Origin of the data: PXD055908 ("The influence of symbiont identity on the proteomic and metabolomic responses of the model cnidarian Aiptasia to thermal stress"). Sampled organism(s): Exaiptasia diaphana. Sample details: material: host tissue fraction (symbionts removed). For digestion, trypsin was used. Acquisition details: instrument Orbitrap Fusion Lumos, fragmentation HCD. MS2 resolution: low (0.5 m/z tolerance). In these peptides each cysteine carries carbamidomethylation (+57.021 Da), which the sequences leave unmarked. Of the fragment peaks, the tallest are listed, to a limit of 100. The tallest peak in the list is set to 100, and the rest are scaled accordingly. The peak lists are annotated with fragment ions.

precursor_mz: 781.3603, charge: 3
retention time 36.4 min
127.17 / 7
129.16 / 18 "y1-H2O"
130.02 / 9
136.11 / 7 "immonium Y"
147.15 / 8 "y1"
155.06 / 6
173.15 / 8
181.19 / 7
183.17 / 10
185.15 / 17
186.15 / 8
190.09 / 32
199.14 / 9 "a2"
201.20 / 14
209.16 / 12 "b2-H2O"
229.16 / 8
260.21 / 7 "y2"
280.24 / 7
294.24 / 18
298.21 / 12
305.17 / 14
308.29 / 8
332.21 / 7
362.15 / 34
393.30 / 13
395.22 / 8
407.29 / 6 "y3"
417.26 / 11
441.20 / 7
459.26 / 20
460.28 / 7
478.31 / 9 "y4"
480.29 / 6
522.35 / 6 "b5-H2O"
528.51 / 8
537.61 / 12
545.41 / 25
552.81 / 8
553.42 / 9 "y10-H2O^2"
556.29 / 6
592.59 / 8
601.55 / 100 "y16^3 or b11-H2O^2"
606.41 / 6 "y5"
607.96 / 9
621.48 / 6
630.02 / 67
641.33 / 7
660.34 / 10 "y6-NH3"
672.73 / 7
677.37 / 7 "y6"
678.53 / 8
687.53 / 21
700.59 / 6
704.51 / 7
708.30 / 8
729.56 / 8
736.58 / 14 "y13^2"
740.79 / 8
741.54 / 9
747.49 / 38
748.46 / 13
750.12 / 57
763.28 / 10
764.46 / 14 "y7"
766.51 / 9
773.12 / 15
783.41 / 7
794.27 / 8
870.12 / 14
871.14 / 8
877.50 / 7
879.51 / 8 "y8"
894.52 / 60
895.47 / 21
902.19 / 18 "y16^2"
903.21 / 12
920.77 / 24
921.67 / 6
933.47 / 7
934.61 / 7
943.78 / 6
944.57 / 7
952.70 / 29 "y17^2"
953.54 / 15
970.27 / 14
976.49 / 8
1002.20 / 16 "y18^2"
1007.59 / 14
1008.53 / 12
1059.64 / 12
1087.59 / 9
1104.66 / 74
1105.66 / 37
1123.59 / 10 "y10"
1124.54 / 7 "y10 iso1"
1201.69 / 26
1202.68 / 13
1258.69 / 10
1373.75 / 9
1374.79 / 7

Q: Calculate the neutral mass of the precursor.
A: 2341.059 Da, from (m/z − 1.00728) × 3.

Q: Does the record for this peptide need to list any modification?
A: Yes, this peptide has oxidation on M19.

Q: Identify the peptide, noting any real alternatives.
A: EPIVTSEDYGKDEDSAQAM[Oxidation]LK (confidence 99%)